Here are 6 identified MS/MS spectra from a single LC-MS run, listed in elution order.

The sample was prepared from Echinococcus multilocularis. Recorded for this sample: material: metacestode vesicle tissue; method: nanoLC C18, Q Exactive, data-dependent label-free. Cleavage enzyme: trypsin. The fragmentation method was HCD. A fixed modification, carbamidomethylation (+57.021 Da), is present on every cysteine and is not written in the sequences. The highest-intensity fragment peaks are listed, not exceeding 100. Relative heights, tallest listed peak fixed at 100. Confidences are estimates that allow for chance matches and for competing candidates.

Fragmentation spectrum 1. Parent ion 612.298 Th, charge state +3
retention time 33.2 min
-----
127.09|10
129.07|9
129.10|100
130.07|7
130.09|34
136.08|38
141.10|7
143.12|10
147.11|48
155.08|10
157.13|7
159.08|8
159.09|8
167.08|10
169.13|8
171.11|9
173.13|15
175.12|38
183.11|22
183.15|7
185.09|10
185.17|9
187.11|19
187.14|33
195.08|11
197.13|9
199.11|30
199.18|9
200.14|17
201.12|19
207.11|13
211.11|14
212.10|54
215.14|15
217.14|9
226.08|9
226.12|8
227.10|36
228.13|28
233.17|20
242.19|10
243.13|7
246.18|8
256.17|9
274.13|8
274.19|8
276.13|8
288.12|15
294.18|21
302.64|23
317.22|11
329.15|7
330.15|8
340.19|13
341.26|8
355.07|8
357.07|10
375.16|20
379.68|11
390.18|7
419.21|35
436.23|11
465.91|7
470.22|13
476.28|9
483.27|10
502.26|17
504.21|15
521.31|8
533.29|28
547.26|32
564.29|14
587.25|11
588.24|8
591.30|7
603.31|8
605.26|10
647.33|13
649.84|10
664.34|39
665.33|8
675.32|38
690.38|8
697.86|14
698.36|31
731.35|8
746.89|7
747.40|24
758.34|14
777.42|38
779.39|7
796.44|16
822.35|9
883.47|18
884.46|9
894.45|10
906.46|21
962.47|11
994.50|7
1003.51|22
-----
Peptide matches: {"LNPNYETPELMSEAVK": 0.99}
Chemical formula: C80H127N19O28S; Theoretical neutral mass: 1833.8819 Da; Bond coverage: 10 of 15; Source protein: ATP-dependent RNA helicase (EmuJ_000545600, A0A068Y0A4); Protein positions: 481-496; Protein's organism: Echinococcus multilocularis
Peak annotations:
| m/z | ion |
|---|---|
| 147.11 | y1 |
| 246.18 | y2 |
| 317.22 | y3 |
| 533.29 | y5 |
| 664.34 | y6 |
| 777.42 | y7 |
| 906.46 | y8 |
| 1003.51 | y9 |
| 502.26 | y9^2+ |
| 228.13 | b2 |
| 731.35 | b6 |
| 129.10 | y1-H2O |
| 130.09 | y1-NH3 |
| 211.11 | b2-NH3 |
| 200.14 | a2 |
| 288.12 | internal SEA |
| 340.19 | internal PEL |
| 375.16 | internal PNY |
| 504.21 | internal PNYE |
| 605.26 | internal PNYET |
| 136.08 | imm. Y |

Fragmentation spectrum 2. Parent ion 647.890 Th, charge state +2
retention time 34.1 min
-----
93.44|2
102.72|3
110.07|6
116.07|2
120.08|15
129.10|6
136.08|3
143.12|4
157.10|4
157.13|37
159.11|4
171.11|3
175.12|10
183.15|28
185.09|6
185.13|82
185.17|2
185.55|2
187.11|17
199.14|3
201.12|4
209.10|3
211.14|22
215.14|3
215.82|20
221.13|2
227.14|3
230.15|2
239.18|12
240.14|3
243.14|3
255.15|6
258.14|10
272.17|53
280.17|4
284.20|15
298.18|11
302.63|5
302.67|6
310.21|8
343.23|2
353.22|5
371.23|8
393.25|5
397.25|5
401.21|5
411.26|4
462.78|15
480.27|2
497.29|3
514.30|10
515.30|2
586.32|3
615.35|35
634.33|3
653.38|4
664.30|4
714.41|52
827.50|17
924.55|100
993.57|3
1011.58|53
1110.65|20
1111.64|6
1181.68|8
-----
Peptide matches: {"IAVSPIVTIEPR": 0.99}
Chemical formula: C59H103N15O17; Theoretical neutral mass: 1293.7656 Da; Bond coverage: 11 of 11; Source protein: Ankyrin (A0A068Y9K1); Protein positions: 1189-1200; Protein's organism: Echinococcus multilocularis
Peak annotations:
| m/z | ion |
|---|---|
| 175.12 | y1 |
| 272.17 | y2 |
| 401.21 | y3 |
| 514.30 | y4 |
| 615.35 | y5 |
| 714.41 | y6 |
| 827.50 | y7 |
| 924.55 | y8 |
| 462.78 | y8^2+ |
| 1011.58 | y9 |
| 1110.65 | y10 |
| 1181.68 | y11 |
| 185.13 | b2 |
| 284.20 | b3 |
| 371.23 | b4 |
| 255.15 | y2-NH3 |
| 993.57 | y9-H2O |
| 497.29 | y9-H2O^2+ |
| 353.22 | b4-H2O |
| 157.13 | a2 |
| 343.23 | a4 |
| 143.12 | internal AV-CO |
| 157.10 | internal SP-CO |
| 159.11 | internal VS-CO |
| 171.11 | internal AV |
| 183.15 | internal PI-CO |
| 185.09 | internal SP |
| 187.11 | internal VS |
| 201.12 | internal VT |
| 211.14 | internal PI |
| 215.14 | internal TI |
| 240.14 | internal AVS-H2O |
| 243.14 | internal IE |
| 258.14 | internal AVS |
| 280.17 | internal SPI-H2O |
| 298.18 | internal SPI |
| 310.21 | internal PIV |
| 397.25 | internal VSPI |
| 411.26 | internal PIVT |
| 653.38 | internal PIVTIE |

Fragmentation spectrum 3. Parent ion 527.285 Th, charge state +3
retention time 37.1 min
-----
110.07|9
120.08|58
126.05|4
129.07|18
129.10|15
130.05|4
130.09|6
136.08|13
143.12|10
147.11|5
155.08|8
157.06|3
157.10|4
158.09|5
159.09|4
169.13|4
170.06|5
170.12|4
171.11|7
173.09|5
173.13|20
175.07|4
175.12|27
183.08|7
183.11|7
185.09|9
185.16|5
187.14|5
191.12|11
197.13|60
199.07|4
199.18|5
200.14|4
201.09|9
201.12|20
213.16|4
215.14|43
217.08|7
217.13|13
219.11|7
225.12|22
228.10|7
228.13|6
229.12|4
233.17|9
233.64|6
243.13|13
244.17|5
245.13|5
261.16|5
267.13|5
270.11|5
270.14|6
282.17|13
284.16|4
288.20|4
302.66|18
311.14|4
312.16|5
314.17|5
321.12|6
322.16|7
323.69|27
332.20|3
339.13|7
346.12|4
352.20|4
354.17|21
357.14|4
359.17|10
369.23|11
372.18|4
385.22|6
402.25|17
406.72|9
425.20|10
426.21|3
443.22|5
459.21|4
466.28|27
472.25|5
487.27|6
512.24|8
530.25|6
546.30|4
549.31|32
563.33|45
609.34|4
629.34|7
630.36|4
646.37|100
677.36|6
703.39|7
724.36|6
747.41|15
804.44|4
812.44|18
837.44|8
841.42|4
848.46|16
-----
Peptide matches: {"LSEELAFLNPPPPR": 0.98}
Chemical formula: C73H114N18O21; Theoretical neutral mass: 1578.8406 Da; Bond coverage: 6 of 13; Source protein: Sorting and assembly machinery component 50 (EmuJ_000320200, A0A068Y267); Protein positions: 251-264; Protein's organism: Echinococcus multilocularis
Peak annotations:
| m/z | ion |
|---|---|
| 175.12 | y1 |
| 369.23 | y3 |
| 466.28 | y4 |
| 233.64 | y4^2+ |
| 563.33 | y5 |
| 282.17 | y5^2+ |
| 201.12 | b2 |
| 459.21 | b4 |
| 158.09 | y1-NH3 |
| 352.20 | y3-NH3 |
| 546.30 | y5-NH3 |
| 183.11 | b2-H2O |
| 312.16 | b3-H2O |
| 173.13 | a2 |
| 314.17 | internal ELA |
| 332.20 | internal LAF |
| 346.12 | internal SEE |
| 354.17 | internal EEL-H2O |
| 372.18 | internal EEL |
| 443.22 | internal EELA |
| 120.08 | imm. F |

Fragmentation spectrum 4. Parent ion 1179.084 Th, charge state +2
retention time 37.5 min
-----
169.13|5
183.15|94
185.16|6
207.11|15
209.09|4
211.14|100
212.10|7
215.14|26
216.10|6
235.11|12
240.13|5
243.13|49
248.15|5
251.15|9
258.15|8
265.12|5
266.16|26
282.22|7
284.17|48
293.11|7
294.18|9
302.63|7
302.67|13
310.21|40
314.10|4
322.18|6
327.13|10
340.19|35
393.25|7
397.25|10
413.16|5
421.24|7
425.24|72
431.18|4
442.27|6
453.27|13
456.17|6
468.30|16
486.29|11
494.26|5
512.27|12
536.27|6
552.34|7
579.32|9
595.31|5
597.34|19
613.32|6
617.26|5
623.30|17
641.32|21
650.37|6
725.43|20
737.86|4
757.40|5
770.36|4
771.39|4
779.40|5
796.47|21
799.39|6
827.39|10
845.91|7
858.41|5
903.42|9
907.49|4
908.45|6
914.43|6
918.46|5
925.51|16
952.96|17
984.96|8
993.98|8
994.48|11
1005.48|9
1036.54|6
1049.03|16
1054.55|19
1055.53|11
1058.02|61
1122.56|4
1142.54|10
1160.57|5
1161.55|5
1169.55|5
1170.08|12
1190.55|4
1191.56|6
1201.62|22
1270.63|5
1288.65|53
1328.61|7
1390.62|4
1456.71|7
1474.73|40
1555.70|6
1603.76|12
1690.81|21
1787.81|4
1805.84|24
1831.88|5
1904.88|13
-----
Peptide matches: {"IEPIVDSEWSFEEAKEALHK": 0.99}
Chemical formula: C107H161N25O35; Theoretical neutral mass: 2356.1587 Da; Bond coverage: 18 of 19; Source protein: Synaptic vesicle membrane protein VAT 1 (EmuJ_000935200, A0A068YH49); Protein positions: 366-385; Protein's organism: Echinococcus multilocularis
Peak annotations:
| m/z | ion |
|---|---|
| 284.17 | y2 |
| 397.25 | y3 |
| 468.30 | y4 |
| 597.34 | y5 |
| 725.43 | y6 |
| 796.47 | y7 |
| 925.51 | y8 |
| 1054.55 | y9 |
| 1201.62 | y10 |
| 1288.65 | y11 |
| 1474.73 | y12 |
| 737.86 | y12^2+ |
| 1603.76 | y13 |
| 1690.81 | y14 |
| 845.91 | y14^2+ |
| 1805.84 | y15 |
| 903.42 | y15^2+ |
| 1904.88 | y16 |
| 952.96 | y16^2+ |
| 1058.02 | y18^2+ |
| 1122.56 | y19^2+ |
| 243.13 | b2 |
| 340.19 | b3 |
| 453.27 | b4 |
| 552.34 | b5 |
| 266.16 | y2-H2O |
| 579.32 | y5-H2O |
| 907.49 | y8-H2O |
| 1036.54 | y9-H2O |
| 1270.63 | y11-H2O |
| 1456.71 | y12-H2O |
| 1787.81 | y15-H2O |
| 1049.03 | y18-H2O^2+ |
| 322.18 | b3-H2O |
| 215.14 | a2 |
| 1170.08 | precursor-H2O^2+ |
| 183.15 | internal PI-CO |
| 207.11 | internal SF-CO |
| 211.14 | internal PI |
| 235.11 | internal SF |
| 240.13 | internal KE-H2O |
| 251.15 | internal LH |
| 258.15 | internal KE |
| 310.21 | internal PIV |
| 431.18 | internal VDSE |
| 442.27 | internal KEAL |
| 512.27 | internal PIVDS |
| 641.32 | internal PIVDSE |

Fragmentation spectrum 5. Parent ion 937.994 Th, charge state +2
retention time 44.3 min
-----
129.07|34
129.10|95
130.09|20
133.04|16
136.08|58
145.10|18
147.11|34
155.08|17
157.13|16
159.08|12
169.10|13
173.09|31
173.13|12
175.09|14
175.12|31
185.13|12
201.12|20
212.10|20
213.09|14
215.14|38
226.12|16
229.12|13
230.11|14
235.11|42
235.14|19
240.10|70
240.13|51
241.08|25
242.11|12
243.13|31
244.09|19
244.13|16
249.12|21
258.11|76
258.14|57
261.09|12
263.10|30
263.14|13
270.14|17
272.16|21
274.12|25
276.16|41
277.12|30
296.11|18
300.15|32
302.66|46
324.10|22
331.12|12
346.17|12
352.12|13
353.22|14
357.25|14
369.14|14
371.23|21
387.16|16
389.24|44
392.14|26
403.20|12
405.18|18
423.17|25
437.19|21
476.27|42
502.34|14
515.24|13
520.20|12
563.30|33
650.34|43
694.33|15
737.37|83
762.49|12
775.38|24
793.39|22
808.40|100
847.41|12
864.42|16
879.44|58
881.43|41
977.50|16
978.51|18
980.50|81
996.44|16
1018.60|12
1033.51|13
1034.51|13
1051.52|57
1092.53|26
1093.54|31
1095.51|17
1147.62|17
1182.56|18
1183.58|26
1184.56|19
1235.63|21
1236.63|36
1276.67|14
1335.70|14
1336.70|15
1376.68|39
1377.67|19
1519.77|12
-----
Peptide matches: {"ELINEEEQQFLLTLR": 0.90}
Chemical formula: C83H135N21O28; Theoretical neutral mass: 1873.9785 Da; Bond coverage: 7 of 14; Source protein: Alanine--tRNA ligase (EmuJ_000437500, A0A068Y4M4); Protein positions: 373-387; Protein's organism: Echinococcus multilocularis
Peak annotations:
| m/z | ion |
|---|---|
| 175.12 | y1 |
| 502.34 | y4 |
| 762.49 | y6 |
| 1018.60 | y8 |
| 1276.67 | y10 |
| 1519.77 | y12 |
| 243.13 | b2 |
| 808.40 | y13-NH3^2+ |
| 1095.51 | b9-H2O |
| 215.14 | a2 |

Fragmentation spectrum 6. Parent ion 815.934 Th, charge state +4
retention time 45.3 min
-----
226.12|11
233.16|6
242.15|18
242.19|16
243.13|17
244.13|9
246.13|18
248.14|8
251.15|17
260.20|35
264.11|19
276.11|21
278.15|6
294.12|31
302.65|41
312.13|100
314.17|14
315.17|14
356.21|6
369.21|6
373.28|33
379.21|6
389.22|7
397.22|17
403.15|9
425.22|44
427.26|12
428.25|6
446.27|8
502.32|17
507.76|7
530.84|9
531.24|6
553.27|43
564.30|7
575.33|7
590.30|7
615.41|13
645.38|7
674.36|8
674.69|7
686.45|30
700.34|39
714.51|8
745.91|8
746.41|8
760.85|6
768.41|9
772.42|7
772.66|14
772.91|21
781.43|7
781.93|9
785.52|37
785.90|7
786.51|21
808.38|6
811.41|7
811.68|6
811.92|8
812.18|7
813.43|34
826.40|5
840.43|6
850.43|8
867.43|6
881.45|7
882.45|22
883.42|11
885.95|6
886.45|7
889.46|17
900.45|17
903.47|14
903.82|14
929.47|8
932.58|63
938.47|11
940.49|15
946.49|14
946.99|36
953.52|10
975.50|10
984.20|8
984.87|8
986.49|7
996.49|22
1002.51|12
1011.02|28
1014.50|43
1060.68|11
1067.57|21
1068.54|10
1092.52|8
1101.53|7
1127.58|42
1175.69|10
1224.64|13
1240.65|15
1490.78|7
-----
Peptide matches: {"SSHLQFLSNILKDSEASNNDKFVALELLK": 0.99}
Chemical formula: C145H234N38O47; Theoretical neutral mass: 3259.7089 Da; Bond coverage: 24 of 28; Source protein: fumarate hydratase (EmuJ_000256500, A0A087W2H9); Protein positions: 87-115; Protein's organism: Echinococcus multilocularis
Peak annotations:
| m/z | ion |
|---|---|
| 260.20 | y2 |
| 373.28 | y3 |
| 502.32 | y4 |
| 615.41 | y5 |
| 686.45 | y6 |
| 785.52 | y7 |
| 932.58 | y8 |
| 1060.68 | y9 |
| 530.84 | y9^2+ |
| 1175.69 | y10 |
| 645.38 | y11^2+ |
| 745.91 | y13^2+ |
| 781.43 | y14^2+ |
| 889.46 | y16^2+ |
| 946.99 | y17^2+ |
| 1011.02 | y18^2+ |
| 674.36 | y18^3+ |
| 1067.57 | y19^2+ |
| 1224.64 | y22^2+ |
| 312.13 | b3 |
| 425.22 | b4 |
| 553.27 | b5 |
| 700.34 | b6 |
| 813.43 | b7 |
| 900.45 | b8 |
| 1014.50 | b9 |
| 507.76 | b9^2+ |
| 1127.58 | b10 |
| 564.30 | b10^2+ |
| 1240.65 | b11 |
| 850.43 | b15^2+ |
| 885.95 | b16^2+ |
| 929.47 | b17^2+ |
| 986.49 | b18^2+ |
| 242.19 | y2-H2O |
| 772.42 | y14-H2O^2+ |
| 772.91 | y14-NH3^2+ |
| 938.47 | y17-NH3^2+ |
| 1002.51 | y18-NH3^2+ |
| 294.12 | b3-H2O |
| 882.45 | b8-H2O |
| 883.42 | b8-NH3 |
| 996.49 | b9-H2O |
| 1092.52 | b20-NH3^2+ |
| 397.22 | a4 |
| 811.68 | precursor-NH3^4+ |
| 242.15 | internal LQ |
| 243.13 | internal LE |
| 244.13 | internal KD |
| 251.15 | internal HL |
| 314.17 | internal ALE |
| 315.17 | internal LSN |
| 356.21 | internal LEL |
| 379.21 | internal HLQ |
| 389.22 | internal LQF |
| 403.15 | internal DSEA |
| 427.26 | internal ALEL |
| 428.25 | internal LSNI |
| 746.41 | y13^2+ 13C |
| 781.93 | y14^2+ 13C |
| 811.92 | precursor-NH3^4+ 13C |
| 812.18 | precursor-NH3^4+ 13C2 |